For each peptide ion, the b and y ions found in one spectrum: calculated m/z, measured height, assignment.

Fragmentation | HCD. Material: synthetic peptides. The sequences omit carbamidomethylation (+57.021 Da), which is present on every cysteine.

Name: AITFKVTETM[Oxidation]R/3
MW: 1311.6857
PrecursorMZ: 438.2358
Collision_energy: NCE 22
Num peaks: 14
175.119 1 y1
185.128 11 b2
286.176 1 b3
423.202 3 y3
433.245 1 b4
440.731 10 y7²⁺
514.266 8 y8²⁺
552.245 2 y4
564.790 100 y9²⁺
621.332 3 y10²⁺
653.292 7 y5
660.408 1 b6
752.361 6 y6
880.456 2 y7

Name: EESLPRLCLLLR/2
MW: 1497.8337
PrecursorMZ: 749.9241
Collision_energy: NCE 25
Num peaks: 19
175.119 30 y1
259.092 3 b2
288.203 2 y2
346.124 5 b3
401.287 2 y3
459.209 3 b4
514.371 2 y4
520.823 8 y8²⁺
549.784 3 b9²⁺
577.366 3 y9²⁺
620.882 100 y10²⁺
662.868 3 b11²⁺
685.403 62 y11²⁺
712.362 3 b6
787.486 5 y6
985.477 3 b8
1098.561 5 b9
1211.645 4 b10
1324.729 18 b11

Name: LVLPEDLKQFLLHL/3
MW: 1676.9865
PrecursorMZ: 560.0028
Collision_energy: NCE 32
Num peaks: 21
132.102 1 y1
213.160 70 b2
269.161 53 y2
326.244 4 b3
382.245 11 y3
449.779 2 y7²⁺
495.329 5 y4
506.321 4 y8²⁺
563.835 6 y9²⁺
628.356 8 y10²⁺
642.397 9 y5
667.366 1 b6
676.882 100 y11²⁺
733.424 39 y12²⁺
770.456 11 y6
782.958 3 y13²⁺
898.551 10 y7
1011.635 6 y8
1126.662 9 y9
1255.704 7 y10
1352.757 4 y11

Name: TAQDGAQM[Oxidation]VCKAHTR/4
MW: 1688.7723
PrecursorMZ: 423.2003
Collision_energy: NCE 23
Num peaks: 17
173.092 59 b2
306.682 7 y5²⁺
340.169 8 y8³⁺
382.855 15 y9³⁺
386.698 13 y6²⁺
406.534 7 y10³⁺
416.178 6 b4
425.541 21 y11³⁺
436.232 21 y7²⁺
463.884 61 y12³⁺
473.199 7 b5
506.570 100 y13³⁺
509.750 52 y8²⁺
530.249 30 y14³⁺
573.779 21 y9²⁺
637.808 25 y11²⁺
695.322 39 y12²⁺

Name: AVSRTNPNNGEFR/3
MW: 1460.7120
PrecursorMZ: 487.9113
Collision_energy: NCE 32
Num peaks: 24
171.113 16 b2
175.119 10 y1
226.119 2 y3²⁺
258.145 8 b3
315.172 3 b6²⁺
322.187 39 y2
363.698 3 b7²⁺
414.246 4 b4
417.199 17 y7²⁺
420.720 2 b8²⁺
451.230 6 y3
477.741 2 b9²⁺
508.251 39 y4
515.294 5 b5
602.794 2 y10²⁺
622.294 51 y5
629.337 75 b6
646.311 100 y11²⁺
695.845 10 y12²⁺
726.389 1 b7
736.337 19 y6
833.390 7 y7
840.432 7 b8
1048.481 1 y9

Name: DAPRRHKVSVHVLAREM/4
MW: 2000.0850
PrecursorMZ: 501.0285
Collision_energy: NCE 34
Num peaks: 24
150.058 6 y1
187.071 2 b2
298.667 2 b5²⁺
310.165 3 y5²⁺
359.699 3 y6²⁺
423.576 3 y11³⁺
428.229 7 y7²⁺
428.574 89 b11³⁺
435.202 2 y3
461.597 20 b12³⁺
469.263 1 y12³⁺
480.778 1 b8²⁺
499.292 6 b13³⁺
506.239 43 y4
524.294 3 b9²⁺
573.828 11 b10²⁺
596.326 2 b5
619.323 100 y5
634.861 3 y11²⁺
642.358 74 b11²⁺
691.892 4 b12²⁺
703.390 1 y12²⁺
718.392 32 y6
855.451 1 y7

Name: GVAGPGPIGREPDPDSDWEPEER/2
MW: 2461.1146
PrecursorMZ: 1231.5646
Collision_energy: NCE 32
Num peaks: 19
175.119 12 y1
304.162 13 y2
530.257 29 y4
649.367 1 b8
659.299 2 y5
845.379 41 y6
862.489 3 b10
960.406 2 y7
991.532 6 b11
1012.453 1 y17²⁺
1047.438 32 y8
1089.490 1 y19²⁺
1118.001 2 y20²⁺
1203.612 100 b13
1259.517 82 y10
1415.691 17 b15
1471.597 4 y12
1617.750 17 b17
1932.872 6 b19

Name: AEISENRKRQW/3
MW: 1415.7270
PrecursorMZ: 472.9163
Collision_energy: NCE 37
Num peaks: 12
201.087 23 b2
205.097 2 y1
314.171 1 b3
333.156 1 y2
387.230 1 y5²⁺
444.252 21 y6²⁺
489.257 5 y3
508.773 6 y7²⁺
552.289 67 y8²⁺
608.831 100 y9²⁺
617.352 8 y4
673.352 33 y10²⁺

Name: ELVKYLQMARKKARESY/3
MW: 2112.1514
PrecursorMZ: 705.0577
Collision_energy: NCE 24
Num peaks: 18
182.081 8 y1
243.134 42 b2
342.202 11 b3
470.297 2 b4
519.296 2 y8²⁺
616.845 4 b10²⁺
620.335 5 y10²⁺
625.294 4 y5
633.361 6 b5
684.364 18 y11²⁺
740.906 41 y12²⁺
744.940 3 b12²⁺
746.445 4 b6
753.389 2 y6
822.438 100 y13²⁺
881.484 2 y7
886.485 84 y14²⁺
936.020 47 y15²⁺